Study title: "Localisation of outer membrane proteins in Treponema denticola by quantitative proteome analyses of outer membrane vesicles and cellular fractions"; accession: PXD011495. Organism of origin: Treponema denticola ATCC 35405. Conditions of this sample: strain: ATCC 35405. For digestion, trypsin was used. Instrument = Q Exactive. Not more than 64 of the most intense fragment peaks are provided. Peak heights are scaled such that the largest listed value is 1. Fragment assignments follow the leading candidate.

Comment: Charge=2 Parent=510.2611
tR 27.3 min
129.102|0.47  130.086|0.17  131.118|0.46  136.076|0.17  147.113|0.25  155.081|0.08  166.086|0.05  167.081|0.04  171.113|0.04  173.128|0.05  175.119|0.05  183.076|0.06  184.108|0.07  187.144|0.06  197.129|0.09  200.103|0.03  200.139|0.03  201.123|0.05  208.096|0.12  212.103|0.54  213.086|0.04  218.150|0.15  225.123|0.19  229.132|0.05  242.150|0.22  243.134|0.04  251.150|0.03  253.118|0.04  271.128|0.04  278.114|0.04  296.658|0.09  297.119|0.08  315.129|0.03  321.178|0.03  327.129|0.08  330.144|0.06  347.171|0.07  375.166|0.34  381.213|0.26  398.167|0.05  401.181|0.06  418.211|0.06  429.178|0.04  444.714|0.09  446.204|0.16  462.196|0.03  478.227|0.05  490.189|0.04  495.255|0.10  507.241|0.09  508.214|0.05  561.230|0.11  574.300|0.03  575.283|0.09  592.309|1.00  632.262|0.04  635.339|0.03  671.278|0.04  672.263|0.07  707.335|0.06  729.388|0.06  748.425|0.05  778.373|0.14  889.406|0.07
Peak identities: [(147.113, "y1 +K"), (218.150, "y2 +A"), (381.213, "y3 +Y"), (495.255, "y4 +N"), (592.309, "y5 +P"), (296.658, "y5++"), (707.335, "y6 +D"), (778.373, "y7 +A"), (242.150, "b2 +IQ"), (129.102, "y1-H2O"), (130.086, "y1-NH3"), (200.139, "y2-H2O"), (201.123, "y2-NH3"), (478.227, "y4-NH3"), (575.283, "y5-NH3"), (889.406, "y8-NH3"), (444.714, "y8-H2O++"), (225.123, "b2-NH3"), (184.108, "internal PN-CO"), (200.103, "internal QA"), (212.103, "internal PN"), (213.086, "internal DP"), (278.114, "internal NY"), (315.129, "internal QAD"), (327.129, "internal DPN"), (375.166, "internal PNY"), (398.167, "internal ADPN"), (446.204, "internal PNYA"), (136.076, "imm Y")]
Peptide candidates:
1) IQADPNYAK | high, 99%
Modified residues: none
Formula: C45H70N12O15
Theoretical neutral mass: 1018.5084 Da
Matched intensity: 68%
Bonds covered: 7 of 8
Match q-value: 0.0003
Organism: Treponema denticola
Order taken from the database: I1-Q2